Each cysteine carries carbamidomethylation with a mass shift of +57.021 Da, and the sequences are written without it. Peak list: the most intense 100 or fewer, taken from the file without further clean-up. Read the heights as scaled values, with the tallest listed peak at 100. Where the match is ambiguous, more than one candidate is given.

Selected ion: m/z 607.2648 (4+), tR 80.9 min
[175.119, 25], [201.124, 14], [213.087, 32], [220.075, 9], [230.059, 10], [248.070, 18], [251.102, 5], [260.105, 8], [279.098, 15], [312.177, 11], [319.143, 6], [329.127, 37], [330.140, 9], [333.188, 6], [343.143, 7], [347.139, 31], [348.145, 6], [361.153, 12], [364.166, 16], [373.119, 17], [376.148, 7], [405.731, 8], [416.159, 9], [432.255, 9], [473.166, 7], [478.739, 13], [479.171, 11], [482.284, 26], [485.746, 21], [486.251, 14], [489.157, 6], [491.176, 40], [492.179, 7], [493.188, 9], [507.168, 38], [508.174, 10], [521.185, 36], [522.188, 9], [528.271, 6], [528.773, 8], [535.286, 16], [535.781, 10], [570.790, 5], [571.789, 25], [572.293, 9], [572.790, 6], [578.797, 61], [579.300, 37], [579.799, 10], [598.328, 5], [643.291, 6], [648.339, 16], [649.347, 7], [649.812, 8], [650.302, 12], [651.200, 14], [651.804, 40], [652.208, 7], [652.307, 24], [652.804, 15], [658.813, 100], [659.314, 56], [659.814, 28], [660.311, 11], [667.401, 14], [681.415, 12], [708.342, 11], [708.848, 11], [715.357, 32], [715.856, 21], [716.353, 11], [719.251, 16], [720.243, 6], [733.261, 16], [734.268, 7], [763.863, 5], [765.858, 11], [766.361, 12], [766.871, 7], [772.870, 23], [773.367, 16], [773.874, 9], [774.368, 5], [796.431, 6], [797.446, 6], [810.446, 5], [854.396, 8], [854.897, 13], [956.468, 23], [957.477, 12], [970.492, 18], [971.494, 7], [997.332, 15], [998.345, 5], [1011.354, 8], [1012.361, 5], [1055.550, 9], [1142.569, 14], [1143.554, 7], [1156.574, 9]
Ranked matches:
#1 CSVCPDYDLCSVCEGK(me)GLHR, 0.50
#2 CSVCPDYDLCSVCE(me)GKGLHR, 0.30
The doubt is over which residue is modified.
Observed mass: 2425.030 Da
Labelled peaks for the first candidate: 175.119 = y1, 312.177 = y2, 482.284 = y4, 681.415 = y6, 810.446 = y7, 405.731 = y7++, 970.492 = y8, 485.746 = y8++, 535.286 = y9++, 1156.574 = y10, 578.797 = y10++, 658.813 = y11++, 715.357 = y12++, 772.870 = y13++, 854.396 = y14++, 248.070 = b2, 347.139 = b3, 507.168 = b4, 719.251 = b6, 997.332 = b8, 649.812 = y11-H2O++, 650.302 = y11-NH3++, 763.863 = y13-H2O++, 230.059 = b2-H2O, 329.127 = b3-H2O, 489.157 = b4-H2O, 220.075 = a2, 319.143 = a3, 479.171 = a4, 213.087 = PD internal, 251.102 = DY-CO internal, 260.105 = VC internal, 279.098 = DY internal, 343.143 = LCS-H2O internal, 361.153 = LCS internal, 373.119 = CPD internal, 376.148 = PDY internal, 491.176 = PDYD internal, 348.145 = b3 13C, 486.251 = y8++ 13C, 492.179 = PDYD internal 13C, 508.174 = b4 13C, 579.300 = y10++ 13C, 579.799 = y10++ 13C2, 659.314 = y11++ 13C, 659.814 = y11++ 13C2, 660.311 = y11++ 13C3, 715.856 = y12++ 13C, 716.353 = y12++ 13C2, 773.367 = y13++ 13C, 773.874 = y13++ 13C2, 854.897 = y14++ 13C, 971.494 = y8 13C

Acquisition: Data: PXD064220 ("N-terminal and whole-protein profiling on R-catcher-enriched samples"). Sample origin: Homo sapiens. Experimental condition: material: cell line lysate, R-catcher-enriched proteins; treatment: R-catcher pull-down (N-terminal arginylation binder); extract: whole-protein tryptic digest, high-pH RPLC fractionated; fraction: high-pH fraction 10. Digested with trypsin. Note that the data were acquired on Q Exactive with HCD fragmentation.